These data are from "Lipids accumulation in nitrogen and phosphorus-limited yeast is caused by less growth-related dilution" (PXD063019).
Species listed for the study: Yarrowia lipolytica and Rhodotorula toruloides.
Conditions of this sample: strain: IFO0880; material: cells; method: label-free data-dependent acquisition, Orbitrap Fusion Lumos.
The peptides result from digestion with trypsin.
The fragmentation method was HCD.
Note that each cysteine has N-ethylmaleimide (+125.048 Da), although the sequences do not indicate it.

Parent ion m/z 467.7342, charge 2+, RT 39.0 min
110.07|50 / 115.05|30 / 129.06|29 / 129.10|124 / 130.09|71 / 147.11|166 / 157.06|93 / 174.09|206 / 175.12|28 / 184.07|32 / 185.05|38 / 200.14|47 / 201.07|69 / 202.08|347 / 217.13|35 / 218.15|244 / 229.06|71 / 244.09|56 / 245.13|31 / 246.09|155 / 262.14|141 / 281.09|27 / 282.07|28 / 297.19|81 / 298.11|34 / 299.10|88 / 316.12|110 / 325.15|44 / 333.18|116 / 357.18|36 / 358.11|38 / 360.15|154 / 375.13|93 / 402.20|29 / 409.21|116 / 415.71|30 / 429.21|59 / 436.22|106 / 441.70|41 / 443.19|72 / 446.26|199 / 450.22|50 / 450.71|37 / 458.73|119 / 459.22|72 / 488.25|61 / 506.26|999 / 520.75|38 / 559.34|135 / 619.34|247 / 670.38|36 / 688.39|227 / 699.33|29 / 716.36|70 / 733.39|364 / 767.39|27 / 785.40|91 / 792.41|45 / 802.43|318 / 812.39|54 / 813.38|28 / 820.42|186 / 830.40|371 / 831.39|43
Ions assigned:
| m/z | ion |
|---|---|
| 147.11 | y_1+ |
| 262.14 | y_2+ |
| 409.21 | y_3+ |
| 506.26 | y_4+ |
| 619.34 | y_5+ |
| 733.39 | y_6+ |
| 820.42 | y_7+ |
| 202.08 | b_2+ |
| 316.12 | b_3+ |
| 429.21 | b_4+ |
| 129.10 | y_1-H2O+ |
| 130.09 | y_1-NH3+ |
| 488.25 | y_4-H2O+ |
| 716.36 | y_6-NH3+ |
| 402.20 | y_7-NH3++ |
| 184.07 | b_2-H2O+ |
| 185.05 | b_2-NH3+ |
| 298.11 | b_3-H2O+ |
| 299.10 | b_3-NH3+ |
| 174.09 | a_2+ |
| 458.73 | p-H2O++ |
| 459.22 | p-NH3++ |
| 217.13 | int PF-CO |
| 245.13 | int PF |
| 360.15 | int PFD |
Hits:
1) NSNLPFDK (0.99)
Modified residues: none
Calculated mass: 933.4556 Da
Precursor mass error: -1.9 ppm
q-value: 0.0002
Precursor neutral mass: 933.454 Da
Cleavage: one end was not made by the enzyme